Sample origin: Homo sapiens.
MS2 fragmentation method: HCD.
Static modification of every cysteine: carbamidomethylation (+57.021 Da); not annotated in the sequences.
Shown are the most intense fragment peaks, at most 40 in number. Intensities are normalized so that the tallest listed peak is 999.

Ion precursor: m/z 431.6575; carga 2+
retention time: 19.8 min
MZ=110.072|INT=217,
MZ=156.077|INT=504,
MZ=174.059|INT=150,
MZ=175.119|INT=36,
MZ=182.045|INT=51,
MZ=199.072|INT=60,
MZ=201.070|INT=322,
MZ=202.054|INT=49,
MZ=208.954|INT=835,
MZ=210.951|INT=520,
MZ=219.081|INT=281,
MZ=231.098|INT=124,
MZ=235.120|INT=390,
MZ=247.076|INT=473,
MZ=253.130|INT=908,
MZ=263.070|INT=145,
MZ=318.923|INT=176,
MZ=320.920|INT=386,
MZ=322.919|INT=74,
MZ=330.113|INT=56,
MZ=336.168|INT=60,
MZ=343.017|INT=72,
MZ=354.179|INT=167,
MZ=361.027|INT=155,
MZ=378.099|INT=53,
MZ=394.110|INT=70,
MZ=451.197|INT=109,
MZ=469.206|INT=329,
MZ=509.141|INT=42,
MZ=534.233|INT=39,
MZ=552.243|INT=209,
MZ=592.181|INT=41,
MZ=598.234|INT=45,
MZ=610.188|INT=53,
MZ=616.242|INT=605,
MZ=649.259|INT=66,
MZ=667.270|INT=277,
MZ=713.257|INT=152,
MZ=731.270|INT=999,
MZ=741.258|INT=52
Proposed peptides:
* MDM(+15.99)DTPH (very strong, 99%)
Modifications: oxidation on M3
Formula: C33H51N9O14S2
Calculated mass: 861.2997 Da
Mass error: +0.9 ppm
Share of listed intensity explained: 66%
Bonds covered: 6 of 6
From protein: Ephrin type-A receptor 1 (EPHA1, P21709)
Location: 287-293
Measured neutral mass: 861.300 Da
Residues the ladder does not order: none
Fragment ions:
110.07	imm. H
156.08	y(1)
219.08	a(2)
235.12	y(2)-H2O
247.08	b(2)
253.13	y(2)
263.07	DM(+15.99) internal
330.11	b(3)-CH4SO
336.17	y(3)-H2O
354.18	y(3)
378.10	DM(+15.99)D internal
394.11	b(3)
451.20	y(4)-H2O
469.21	y(4)
509.14	b(4)
552.24	y(5)-CH4SO
592.18	b(5)-H2O
598.23	y(5)-H2O
610.19	b(5)
616.24	y(5)
667.27	y(6)-CH4SO
713.26	y(6)-H2O
731.27	y(6)